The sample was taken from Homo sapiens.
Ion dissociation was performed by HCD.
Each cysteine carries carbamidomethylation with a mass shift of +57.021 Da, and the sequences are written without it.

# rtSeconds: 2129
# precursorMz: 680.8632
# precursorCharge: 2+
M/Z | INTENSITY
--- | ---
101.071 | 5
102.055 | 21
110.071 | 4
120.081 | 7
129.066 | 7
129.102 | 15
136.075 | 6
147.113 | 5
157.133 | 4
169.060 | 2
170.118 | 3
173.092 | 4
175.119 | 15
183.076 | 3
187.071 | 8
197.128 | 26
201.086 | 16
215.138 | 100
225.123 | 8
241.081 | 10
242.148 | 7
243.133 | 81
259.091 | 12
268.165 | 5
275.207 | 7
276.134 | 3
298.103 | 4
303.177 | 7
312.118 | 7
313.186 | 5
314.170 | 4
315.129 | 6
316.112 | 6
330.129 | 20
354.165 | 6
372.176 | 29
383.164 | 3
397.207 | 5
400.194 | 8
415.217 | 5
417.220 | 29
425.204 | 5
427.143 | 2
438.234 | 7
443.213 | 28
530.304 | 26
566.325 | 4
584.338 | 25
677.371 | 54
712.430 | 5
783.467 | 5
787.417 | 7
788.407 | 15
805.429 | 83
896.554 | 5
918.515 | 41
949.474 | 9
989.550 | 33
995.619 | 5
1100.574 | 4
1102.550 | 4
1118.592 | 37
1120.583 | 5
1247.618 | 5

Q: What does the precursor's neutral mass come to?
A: 1359.712 Da [(m/z − 1.00728) × 2].

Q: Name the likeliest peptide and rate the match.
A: LEEAIQFINQR (prob. 0.99)

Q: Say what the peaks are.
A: 175.119 = y1 +R; 303.177 = y2 +Q; 417.220 = y3 +N; 530.304 = y4 +I; 677.371 = y5 +F; 805.429 = y6 +Q; 918.515 = y7 +I; 989.550 = y8 +A; 1118.592 = y9 +E; 243.133 = b2 +LE; 372.176 = b3 +E; 443.213 = b4 +A; 400.194 = y3-NH3; 788.407 = y6-NH3; 1100.574 = y9-H2O; 225.123 = b2-H2O; 354.165 = b3-H2O; 425.204 = b4-H2O; 215.138 = a2; 415.217 = a4; 173.092 = EA-CO internal; 183.076 = EA-H2O internal; 201.086 = EA internal; 241.081 = EE-H2O internal; 242.148 = IQ internal; 259.091 = EE internal; 276.134 = QF internal; 312.118 = EEA-H2O internal; 313.186 = AIQ internal; 314.170 = EAI internal; 330.129 = EEA internal; 101.071 = immonium Q; 102.055 = immonium E; 120.081 = immonium F

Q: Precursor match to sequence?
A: Calculated m/z: 680.8646; error: -2.1 ppm.

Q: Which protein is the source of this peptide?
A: Aldehyde dehydrogenase, dimeric NADP-preferring (ALDH3A1, P30838), residues 348 to 358.

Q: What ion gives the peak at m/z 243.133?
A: For m/z 243.133, the assignment is b2: the first 2 residues (LE), charge 1+.

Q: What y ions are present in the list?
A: y1, y2, y3, y4, y5, y6, y7, y8 and y9.